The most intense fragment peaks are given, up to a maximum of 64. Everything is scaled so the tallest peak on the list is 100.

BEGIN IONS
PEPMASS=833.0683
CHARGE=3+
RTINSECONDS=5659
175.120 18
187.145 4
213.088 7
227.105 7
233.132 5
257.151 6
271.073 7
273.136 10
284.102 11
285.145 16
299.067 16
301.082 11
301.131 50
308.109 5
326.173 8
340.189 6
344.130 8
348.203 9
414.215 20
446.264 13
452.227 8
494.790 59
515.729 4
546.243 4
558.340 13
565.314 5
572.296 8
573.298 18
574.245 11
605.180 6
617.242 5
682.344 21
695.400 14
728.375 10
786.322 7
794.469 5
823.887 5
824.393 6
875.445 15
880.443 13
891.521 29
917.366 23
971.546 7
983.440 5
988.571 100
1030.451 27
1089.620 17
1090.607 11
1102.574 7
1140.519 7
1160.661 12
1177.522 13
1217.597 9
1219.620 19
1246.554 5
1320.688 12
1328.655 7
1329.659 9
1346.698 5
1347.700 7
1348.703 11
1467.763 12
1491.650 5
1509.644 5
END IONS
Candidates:
1) YHLC(cam)PDMIFC(cam)ATPPVHGNLVR: 99%
Modified residues: carbamidomethylation on C4 and carbamidomethylation on C10; Formula: C111H169N31O29S3; Monoisotopic mass: 2496.1865 Da; Intensity explained: 61%; Bond coverage: 15 of 20
Ions assigned: {"175.120": "y1", "213.088": "int(PD)", "273.136": "a2", "301.131": "b2", "308.109": "int(FC(cam))", "344.130": "int(PDM)", "348.203": "y6^2+", "414.215": "b3", "446.264": "y8^2+", "494.790": "y9^2+", "515.729": "b8^2+", "558.340": "y5", "574.245": "b4", "695.400": "y6", "786.322": "b6", "794.469": "y7", "891.521": "y8", "917.366": "b7", "971.546": "y9-17", "988.571": "y9", "1030.451": "b8", "1089.620": "y10", "1160.661": "y11", "1177.522": "b9", "1320.688": "y12", "1467.763": "y13", "1509.644": "b12"}

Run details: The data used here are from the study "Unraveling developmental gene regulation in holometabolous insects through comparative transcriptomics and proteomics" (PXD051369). The sample material stems from Bombyx mori. Experimental condition: material: whole animal; time: pupa, day 3 post-pupation; stage: pupa. Digestion enzyme: trypsin. Tandem mass spectra were obtained on Orbitrap Exploris 480 by means of HCD fragmentation.